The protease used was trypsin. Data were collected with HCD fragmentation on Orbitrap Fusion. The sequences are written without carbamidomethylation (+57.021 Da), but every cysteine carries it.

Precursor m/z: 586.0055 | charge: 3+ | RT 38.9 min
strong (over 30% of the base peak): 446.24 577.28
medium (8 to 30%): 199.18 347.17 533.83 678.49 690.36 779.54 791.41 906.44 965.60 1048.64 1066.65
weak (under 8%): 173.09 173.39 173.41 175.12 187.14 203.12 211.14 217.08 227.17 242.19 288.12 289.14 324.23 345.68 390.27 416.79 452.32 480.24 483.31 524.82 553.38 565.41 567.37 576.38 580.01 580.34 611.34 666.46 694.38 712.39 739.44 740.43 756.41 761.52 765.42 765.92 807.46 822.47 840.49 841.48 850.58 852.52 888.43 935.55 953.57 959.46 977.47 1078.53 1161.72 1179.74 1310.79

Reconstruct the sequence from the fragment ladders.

The precursor ion (m/z 586.0055, charge 3+) has a neutral mass of 1754.995 Da.

Starting from water plus a proton (19.018), the y series reads from the C-terminus:
y1 175.12: +156.10 = R
y3 347.17: +172.05 = maybe D + G; order not shown
y4 446.24: +99.07 = V
y5 577.28: +131.04 = M
y6 690.36: +113.08 = L/I
y7 791.41: +101.05 = T
y8 906.44: +115.03 = D
y9 977.47: +71.03 = A
y10 1078.53: +101.06 = T
Beyond the last y ion, up to the whole peptide (MH+): 677.47 = residues not identified by this step

We read the b series from the N-terminus, starting from a proton (1.007):
b2 227.17: +226.16 = possibly L/I + L/I
b4 452.32: +225.15 = maybe K + P; order not shown
b5 565.41: +113.09 = L/I
b6 678.49: +113.08 = L/I
b7 779.54: +101.05 = T
b8 850.58: +71.04 = A
b9 965.60: +115.02 = D
b10 1066.65: +101.05 = T
b11 1179.74: +113.09 = L/I

Together the steps give <gap 226.16><gap 225.15>LLTADTLMV<gap 172.05>R, with each open stretch written as its mass. Each L may be isoleucine.

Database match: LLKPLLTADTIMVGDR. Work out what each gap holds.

226.16: LL, 226.168 by calculation
225.15: KP, 225.148 by calculation
172.05: GD, 172.048 by calculation
Whole peptide: calculated 1754.996 Da, measured 1754.995.

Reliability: high
Matched peaks: internal TA 173.09 | y1 175.12 | a2 199.18 | internal PL 211.14 | internal DT 217.08 | b2 227.17 | internal LK 242.19 | internal TAD 288.12 | y5^2 289.14 | internal PLL 324.23 | y6^2 345.68 | y3 347.17 | b7^2 390.27 | b8-H2O^2 416.79 | y4 446.24 | b4 452.32 | y9-H2O^2 480.24 | b9^2 483.31 | b10-H2O^2 524.82 | b10^2 533.83 | b5 565.41 | y5 577.28 | parent-NH3^3 580.34 | internal PLLTAD 611.34 | b6 678.49 | y6 690.36 | y14-H2O^2 756.41 | b7-H2O 761.52 | y14^2 765.42 | y14^2 M+1 765.92 | b7 779.54 | y7 791.41 | b8 850.58 | y8-H2O 888.43 | y8 906.44 | y9-H2O 959.46 | b9 965.60 | y9 977.47 | b10-H2O 1048.64 | b10 1066.65 | y10 1078.53 | b11-H2O 1161.72 | b11 1179.74